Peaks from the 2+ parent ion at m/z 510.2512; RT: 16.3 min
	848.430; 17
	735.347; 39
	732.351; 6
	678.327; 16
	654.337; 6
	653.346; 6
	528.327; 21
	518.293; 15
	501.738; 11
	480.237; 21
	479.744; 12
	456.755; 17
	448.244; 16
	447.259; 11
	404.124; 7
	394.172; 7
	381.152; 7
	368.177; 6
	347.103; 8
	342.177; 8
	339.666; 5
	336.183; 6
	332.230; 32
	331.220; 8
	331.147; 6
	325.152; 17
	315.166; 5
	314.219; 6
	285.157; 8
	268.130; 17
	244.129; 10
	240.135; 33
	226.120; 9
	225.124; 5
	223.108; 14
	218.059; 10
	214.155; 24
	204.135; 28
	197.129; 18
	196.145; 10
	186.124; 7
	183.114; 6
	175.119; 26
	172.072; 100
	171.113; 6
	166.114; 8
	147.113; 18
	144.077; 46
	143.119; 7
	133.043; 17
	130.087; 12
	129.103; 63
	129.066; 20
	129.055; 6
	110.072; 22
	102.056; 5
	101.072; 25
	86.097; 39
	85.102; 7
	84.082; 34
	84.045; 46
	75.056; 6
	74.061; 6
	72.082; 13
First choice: (+43.01)-QLGC(+57.02)ADKGK
P(correct): 99%
Modifications: carbamylation on the N-terminus and carbamidomethylation on C4; Elemental formula: C40H70N14O15S; Precursor mass error: +1.2 ppm; Explained intensity: 66%; Backbone bonds with an ion: 8 of 8; Source protein: Scavenger receptor cysteine-rich type 1 protein M130 (CD163, Q86VB7); Organism: Homo sapiens; Precursor neutral mass: 1018.488 Da
Fragment annotation: 172.072 is b1+, 129.103 is y1-H2O+, 144.077 is a1+, 84.045 is imm Q-NH3, 735.347 is y7+, 86.097 is imm L/I, 84.082 is imm K-NH3, 332.230 is y3+, 204.135 is y2+, 101.072 is imm Q, 147.113 is y1+, 268.130 is b2-NH3+, 133.043 is imm C(cam), 325.152 is b3-NH3+, 848.430 is y8+, 678.327 is y6+, 518.293 is y5+, 130.087 is y1-NH3+, 447.259 is y4+, 501.738 is precursor-NH3++, 218.059 is internal-GC(+57.02), 244.129 is internal-DK, 347.103 is internal-C(+57.02)AD, 285.157 is b2+, 342.177 is b3+, 143.119 is internal-LG-CO, 186.124 is y2-H2O+, 404.124 is internal-GC(+57.02)AD, 314.219 is y3-H2O+, 331.147 is internal-LGC(+57.02), 368.177 is y7++, 171.113 is internal-LG, 315.166 is internal-ADK, 339.666 is y6++

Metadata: Sample origin: Homo sapiens. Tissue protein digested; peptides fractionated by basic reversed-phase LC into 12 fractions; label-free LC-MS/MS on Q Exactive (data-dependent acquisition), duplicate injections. Conditions of this sample: material: lung tissue; clinical group: lung squamous cell carcinoma tumor; method: label-free LC-MS/MS, Q Exactive, basic reversed-phase fractionation; fraction: bRPLC fraction 01. Protein digestion was performed with trypsin. The data were collected using HCD fragmentation.